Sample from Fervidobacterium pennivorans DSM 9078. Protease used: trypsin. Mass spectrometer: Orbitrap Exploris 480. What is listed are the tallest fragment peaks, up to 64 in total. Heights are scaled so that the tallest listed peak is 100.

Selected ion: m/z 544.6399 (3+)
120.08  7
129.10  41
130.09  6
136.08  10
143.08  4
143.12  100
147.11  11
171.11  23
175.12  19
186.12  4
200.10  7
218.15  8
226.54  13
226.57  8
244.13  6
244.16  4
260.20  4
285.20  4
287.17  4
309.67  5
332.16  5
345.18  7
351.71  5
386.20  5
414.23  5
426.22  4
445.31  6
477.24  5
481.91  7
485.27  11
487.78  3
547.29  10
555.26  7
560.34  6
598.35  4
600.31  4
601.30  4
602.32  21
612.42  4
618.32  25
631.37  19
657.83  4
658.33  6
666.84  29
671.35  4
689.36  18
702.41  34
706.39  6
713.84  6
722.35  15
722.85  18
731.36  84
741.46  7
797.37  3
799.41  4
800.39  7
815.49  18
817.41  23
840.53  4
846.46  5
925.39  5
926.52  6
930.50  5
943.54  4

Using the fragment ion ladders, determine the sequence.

Precursor: m/z 544.6399; charge: 3+; neutral mass: 1630.898 Da.

With water plus a proton (19.018) as the starting point, the y ladder from the C-terminus reads:
y1 147.11: +128.09 = K
y2 218.15: +71.04 = A
y4 445.31: +227.16 = perhaps K + V (order unknown)
y5 560.34: +115.03 = D
y6 631.37: +71.03 = A
y7 702.41: +71.04 = A
y8 815.49: +113.08 = L/I
y9 943.54: +128.05 = Q
Difference between MH+ and the last y ion: 688.37 = a gap that this step does not resolve

b ions in order from the N-terminus, measured from a proton (1.007):
b2 186.12: +185.11 = perhaps G + K (order unknown)
b3 287.17: +101.05 = T
b5 547.29: +260.12 = perhaps L/I + M(+15.99), or P + Y (order unknown)
b6 618.32: +71.03 = A
b7 689.36: +71.04 = A
b8 817.41: +128.05 = Q
b9 930.50: +113.09 = L/I

Sequence with mass gaps: <gap 185.11>T<gap 260.12>AAQLAAD<gap 227.16>AK. L stands for leucine or isoleucine, which have the same mass.

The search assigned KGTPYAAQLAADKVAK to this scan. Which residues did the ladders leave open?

KG weighs 185.116, for the gap of 185.11.
PY weighs 260.116, for the gap of 260.12.
KV weighs 227.163, for the gap of 227.16.
The peptide's calculated mass is 1630.904 Da.

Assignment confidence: very high
Peak annotations: y(1) +K 147.11; y(2) +A 218.15; y(4) +KV 445.31; y(5) +D 560.34; y(6) +A 631.37; y(7) +A 702.41; y(7)^2+ 351.71; y(8) +L 815.49; y(9) +Q 943.54; b(2) +KG 186.12; b(3) +T 287.17; b(5) +PY 547.29; b(6) +A 618.32; b(6)^2+ 309.67; b(7) +A 689.36; b(7)^2+ 345.18; b(8) +Q 817.41; b(9) +L 930.50; y(1)-H2O 129.10; y(1)-NH3 130.09; y(9)-NH3 926.52; b(6)-H2O 600.31; b(6)-NH3 601.30; b(7)-H2O 671.35; b(8)-H2O 799.41; b(8)-NH3 800.39; int(PYA) 332.16; int(AADK) 386.20; int(ADKV) 414.23; imm. Y 136.08